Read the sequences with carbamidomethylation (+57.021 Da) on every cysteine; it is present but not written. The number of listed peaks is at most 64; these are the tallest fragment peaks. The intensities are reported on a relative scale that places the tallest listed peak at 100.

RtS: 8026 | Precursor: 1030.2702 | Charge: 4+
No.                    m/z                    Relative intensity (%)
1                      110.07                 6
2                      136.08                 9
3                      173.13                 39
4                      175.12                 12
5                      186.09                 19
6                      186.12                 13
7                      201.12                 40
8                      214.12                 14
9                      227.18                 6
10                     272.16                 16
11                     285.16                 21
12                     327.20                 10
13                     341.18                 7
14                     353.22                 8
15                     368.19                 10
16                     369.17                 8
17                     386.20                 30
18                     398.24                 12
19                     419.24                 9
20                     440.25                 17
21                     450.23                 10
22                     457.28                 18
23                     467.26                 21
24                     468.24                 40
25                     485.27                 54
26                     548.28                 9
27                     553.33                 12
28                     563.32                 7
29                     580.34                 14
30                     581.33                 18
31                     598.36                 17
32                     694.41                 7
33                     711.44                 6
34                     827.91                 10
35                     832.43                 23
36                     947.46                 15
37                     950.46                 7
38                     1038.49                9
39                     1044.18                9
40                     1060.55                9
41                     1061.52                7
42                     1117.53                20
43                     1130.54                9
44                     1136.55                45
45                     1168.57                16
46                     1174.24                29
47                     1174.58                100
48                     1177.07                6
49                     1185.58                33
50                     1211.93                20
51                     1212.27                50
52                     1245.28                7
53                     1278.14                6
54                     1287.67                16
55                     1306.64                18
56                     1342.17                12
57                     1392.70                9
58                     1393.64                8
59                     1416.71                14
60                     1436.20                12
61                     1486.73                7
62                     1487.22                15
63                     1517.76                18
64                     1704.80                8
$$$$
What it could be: {"SLANVILGGYGTTSTAGGKPMEISGTHTEINLDNAVEMIR": "99%"}
Elemental formula: C175H289N49O61S2
Mass error: +1.4 ppm
Cleavages seen: 26 of 39
From protein: NAD(P) transhydrogenase, mitochondrial (Nnt, Q61941)
Residues: 883-922
Organism: Mus musculus
Stretches of unproven order: S1-L2, G9-Y10, G11-T12, S14-T15, G18-K19, P20-I23, S24-T26, N34-V36, M38-I39
Explained peaks: 110.07 -> immonium H, 136.08 -> immonium Y, 173.13 -> a2+, 175.12 -> y1+, 186.09 -> internal AN, 186.12 -> internal GK, 201.12 -> b2+, 214.12 -> internal NV, 227.18 -> internal IL, 272.16 -> b3+, 285.16 -> internal ANV, 327.20 -> internal NVI, 368.19 -> b4-H2O+, 369.17 -> b4-NH3+, 386.20 -> b4+, 398.24 -> internal LANV, 419.24 -> y3+, 457.28 -> a5+, 467.26 -> b5-H2O+, 468.24 -> b5-NH3+, 485.27 -> b5+, 548.28 -> y4+, 580.34 -> b6-H2O+, 581.33 -> b6-NH3+, 598.36 -> b6+, 694.41 -> b7-NH3+, 711.44 -> b7+, 827.91 -> y14++, 832.43 -> y7+, 947.46 -> y8+, 950.46 -> y17++, 1044.18 -> y30+++, 1060.55 -> y9+, 1117.53 -> y32+++, 1136.55 -> y33+++, 1174.24 -> y34+++, 1174.58 -> y10+, 1177.07 -> y21-NH3++, 1185.58 -> y21++, 1211.93 -> y35+++, 1212.27 -> y35+++ 13C, 1278.14 -> y23++, 1287.67 -> y11+, 1306.64 -> y24++, 1342.17 -> y25++, 1416.71 -> y12+, 1436.20 -> y27++, 1486.73 -> y28++, 1487.22 -> y28++ 13C, 1517.76 -> y13+

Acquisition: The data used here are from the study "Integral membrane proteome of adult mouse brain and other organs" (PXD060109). The sample is from Mus musculus. Membrane preparations extracted with 100 mM Na2CO3 pH 11, pellets solubilized in ComplexioLyte91, short SDS-PAGE, in-gel tryptic digestion; nanoLC C18 reversed-phase, LTQ Orbitrap XL (also Q Exactive HF-X), label-free quantification. Conditions of this sample: genotype: wild type; material: spleen; extract: integral membrane fraction (carbonate-extracted); time: adult. Digestion enzyme: trypsin.